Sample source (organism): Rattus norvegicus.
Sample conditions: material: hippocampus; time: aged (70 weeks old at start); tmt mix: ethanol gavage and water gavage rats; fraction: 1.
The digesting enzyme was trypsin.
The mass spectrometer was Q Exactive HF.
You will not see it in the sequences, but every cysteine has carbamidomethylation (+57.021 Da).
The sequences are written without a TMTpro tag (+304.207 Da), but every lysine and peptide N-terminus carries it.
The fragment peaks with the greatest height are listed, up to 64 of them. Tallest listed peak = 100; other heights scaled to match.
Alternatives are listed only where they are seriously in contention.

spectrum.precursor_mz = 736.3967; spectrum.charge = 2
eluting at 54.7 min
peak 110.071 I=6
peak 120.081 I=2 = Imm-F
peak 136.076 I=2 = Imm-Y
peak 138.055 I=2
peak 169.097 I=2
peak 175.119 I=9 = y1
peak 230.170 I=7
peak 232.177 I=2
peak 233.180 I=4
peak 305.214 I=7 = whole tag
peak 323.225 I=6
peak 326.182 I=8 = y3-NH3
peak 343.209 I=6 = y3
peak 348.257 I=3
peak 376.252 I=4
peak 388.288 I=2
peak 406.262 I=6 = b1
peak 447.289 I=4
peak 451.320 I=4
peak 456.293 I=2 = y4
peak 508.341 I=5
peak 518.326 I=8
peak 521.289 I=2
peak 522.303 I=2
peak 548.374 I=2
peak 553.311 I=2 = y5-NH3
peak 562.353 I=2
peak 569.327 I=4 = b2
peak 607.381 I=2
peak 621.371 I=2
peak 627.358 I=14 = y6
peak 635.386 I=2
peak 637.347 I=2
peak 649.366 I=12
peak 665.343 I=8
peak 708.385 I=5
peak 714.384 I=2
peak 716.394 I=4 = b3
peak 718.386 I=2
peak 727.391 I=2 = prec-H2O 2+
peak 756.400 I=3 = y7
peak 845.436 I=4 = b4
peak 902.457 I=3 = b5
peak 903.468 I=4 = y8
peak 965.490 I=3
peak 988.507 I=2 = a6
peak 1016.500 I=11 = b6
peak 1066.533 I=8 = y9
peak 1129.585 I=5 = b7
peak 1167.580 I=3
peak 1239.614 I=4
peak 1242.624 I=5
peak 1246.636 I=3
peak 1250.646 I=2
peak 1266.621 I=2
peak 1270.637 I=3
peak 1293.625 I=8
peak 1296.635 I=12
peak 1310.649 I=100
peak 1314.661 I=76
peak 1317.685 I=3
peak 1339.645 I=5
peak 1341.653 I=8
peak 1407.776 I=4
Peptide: TYFQ(+0.98)GNLPAR 99%
Elemental formula: C61[13C]7H103N15[15N]2O19 | Backbone bonds with an ion: 8 of 9 | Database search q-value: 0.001 | Protein: 2-iminobutanoate/2-iminopropanoate deaminase (Rida, P52759) | Location: 98-107